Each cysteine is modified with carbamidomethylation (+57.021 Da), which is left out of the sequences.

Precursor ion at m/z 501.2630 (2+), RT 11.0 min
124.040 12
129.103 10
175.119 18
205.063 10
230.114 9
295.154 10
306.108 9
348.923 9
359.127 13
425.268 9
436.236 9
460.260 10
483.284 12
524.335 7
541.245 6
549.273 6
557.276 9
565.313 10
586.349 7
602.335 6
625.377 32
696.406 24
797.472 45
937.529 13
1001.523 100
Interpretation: GM[Oxidation]TATVIHR (99%)
Modified residues: oxidation on M2
Precursor error: -1.0 ppm
Matched intensity: 65%
Bonds covered: 6 of 8
Residues the ladder does not order: G1-M2, I7-H8
Peak labels: y1+ (175.119), y3+ (425.268), y4+ (524.335), y5+ (625.377), y6+ (696.406), y7+ (797.472), b2+ (205.063), b3+ (306.108), y2-NH3+ (295.154), parent+ (1001.523)

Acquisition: Cleaved with trypsin. What were the spectra measured on? TripleTOF 5600.